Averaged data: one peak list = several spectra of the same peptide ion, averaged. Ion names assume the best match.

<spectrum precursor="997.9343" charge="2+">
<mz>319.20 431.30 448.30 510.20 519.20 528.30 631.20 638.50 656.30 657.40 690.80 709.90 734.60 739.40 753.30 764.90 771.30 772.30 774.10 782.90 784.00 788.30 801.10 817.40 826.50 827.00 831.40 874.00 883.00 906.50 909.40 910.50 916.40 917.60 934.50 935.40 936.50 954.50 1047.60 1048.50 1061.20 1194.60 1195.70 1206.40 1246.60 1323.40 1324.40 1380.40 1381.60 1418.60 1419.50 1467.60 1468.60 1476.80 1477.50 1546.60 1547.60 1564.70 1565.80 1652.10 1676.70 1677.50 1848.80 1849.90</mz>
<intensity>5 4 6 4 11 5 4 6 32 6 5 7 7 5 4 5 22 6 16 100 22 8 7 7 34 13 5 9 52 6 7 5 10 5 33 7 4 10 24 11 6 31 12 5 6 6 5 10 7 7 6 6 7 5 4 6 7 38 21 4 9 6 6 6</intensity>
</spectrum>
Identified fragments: y3 +GDK at 319.20; y4 +E at 448.30; y5 +A at 519.20; y6 +H at 656.30; y7 +D at 771.30; y8 +Y at 934.50; y9 +L at 1047.60; y10 +F at 1194.60; y12++ +GE at 690.80; y13 +S at 1467.60; y14 +P at 1564.70; y14++ at 782.90; y15++ +S at 826.50; y16++ +L at 883.00; b5 at 528.30; b15 at 1676.70; b17 +GD at 1848.80; y7-H2O at 753.30; y8-H2O at 916.40; y14-H2O at 1546.60; y15-H2O++ at 817.40; y16-H2O++ at 874.00; b5-H2O at 510.20; y14-H2O++ or b14++ at 774.10; y6 isotope at 657.40; y7 isotope at 772.30; y8-H2O isotope at 917.60; y8 isotope at 935.40; y9 isotope at 1048.50; y10 isotope at 1195.70; y14 isotope at 1565.80; b15 isotope at 1677.50; b17 isotope at 1849.90
Best candidate: DDLSPSGEFLYDHAEGDK
Confidence in the match: 99%
Mods: none | Monoisotopic mass: 1993.8541 Da | Matched intensity: 73% | Bonds covered: 14 of 17 | Species: Schizosaccharomyces pombe

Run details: Material from Schizosaccharomyces pombe was analysed. For these spectra the fragmentation method was CID. Low-resolution MS/MS; allow 0.5 m/z on fragment masses.